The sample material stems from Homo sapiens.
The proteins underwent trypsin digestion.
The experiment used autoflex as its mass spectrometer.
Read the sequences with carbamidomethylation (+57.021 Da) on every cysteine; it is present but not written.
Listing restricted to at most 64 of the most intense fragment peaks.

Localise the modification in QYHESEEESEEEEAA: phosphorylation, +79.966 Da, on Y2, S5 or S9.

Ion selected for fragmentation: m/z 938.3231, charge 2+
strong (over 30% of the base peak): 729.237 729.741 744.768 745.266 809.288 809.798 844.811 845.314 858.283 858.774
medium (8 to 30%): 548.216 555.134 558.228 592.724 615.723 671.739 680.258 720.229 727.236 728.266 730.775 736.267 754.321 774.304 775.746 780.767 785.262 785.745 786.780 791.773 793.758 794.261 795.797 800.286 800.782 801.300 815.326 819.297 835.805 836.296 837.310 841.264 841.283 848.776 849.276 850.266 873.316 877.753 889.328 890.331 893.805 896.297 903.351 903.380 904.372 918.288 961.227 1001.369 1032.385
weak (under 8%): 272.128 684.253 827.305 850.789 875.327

The modification sits at S9, so the peptide is QYHESEEES(ph)EEEEAA. Take b6 at 774.304, b7 at 903.351 and b8 at 1032.385: this evidence fits S9 and not S5. With the modification on S9 there is a fit to b6 at 774.304, b7 at 903.351 and b8 at 1032.385; with it on Y2 there is not.

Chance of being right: 0.99
Identified fragments: 548.216 -> y5 | 558.228 -> b4 | 774.304 -> b6 | 903.351 -> b7 | 1032.385 -> b8 | 729.237 -> b11^2 | 793.758 -> b12^2 | 858.283 -> b13^2 | 893.805 -> b14^2 | 272.128 -> y3-18 | 875.327 -> y8-98 | 615.723 -> b10-98^2 | 680.258 -> b11-98^2 | 720.229 -> b11-18^2 | 744.768 -> b12-98^2 | 809.288 -> b13-98^2 | 849.276 -> b13-18^2 | 844.811 -> b14-98^2 | 889.328 -> parent-98^2 | 555.134 -> int. EEES(ph) | 729.741 -> b11^2+i | 745.266 -> b12-98^2+i | 845.314 -> b14-98^2+i